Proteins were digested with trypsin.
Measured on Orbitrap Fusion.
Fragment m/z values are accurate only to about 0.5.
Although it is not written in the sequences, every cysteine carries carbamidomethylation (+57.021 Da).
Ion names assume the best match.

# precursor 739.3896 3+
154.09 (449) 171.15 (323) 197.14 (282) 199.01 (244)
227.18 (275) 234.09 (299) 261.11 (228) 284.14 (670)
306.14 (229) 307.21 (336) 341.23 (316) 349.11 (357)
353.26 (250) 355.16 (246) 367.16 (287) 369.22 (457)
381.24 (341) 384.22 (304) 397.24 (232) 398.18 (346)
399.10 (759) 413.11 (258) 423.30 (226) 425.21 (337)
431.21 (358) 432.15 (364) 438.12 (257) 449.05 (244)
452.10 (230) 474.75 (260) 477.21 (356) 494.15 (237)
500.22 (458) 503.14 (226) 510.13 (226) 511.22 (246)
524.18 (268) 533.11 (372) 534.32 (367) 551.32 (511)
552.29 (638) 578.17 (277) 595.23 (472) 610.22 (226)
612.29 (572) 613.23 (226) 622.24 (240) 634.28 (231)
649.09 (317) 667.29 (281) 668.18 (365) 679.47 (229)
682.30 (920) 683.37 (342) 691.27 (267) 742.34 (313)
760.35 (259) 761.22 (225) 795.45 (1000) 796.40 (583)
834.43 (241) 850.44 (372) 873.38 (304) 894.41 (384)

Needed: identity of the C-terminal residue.
The residue is lysine (K).

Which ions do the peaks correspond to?
234.09: y2 +SK; 381.24: y3 +F; 494.15: y4 +L; 595.23: y5 +T; 682.30: y6 +S; 795.45: y7 +L; 894.41: y8 +V; 760.35: b7; 873.38: b8 +L; 578.17: y5-NH3; 197.14: b2-H2O; 683.37: y6 isotope; 796.40: y7 isotope

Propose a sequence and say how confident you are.
  LTDPEGFLFSNTVLSTLFSK	very strong

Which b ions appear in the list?
b7 and b8.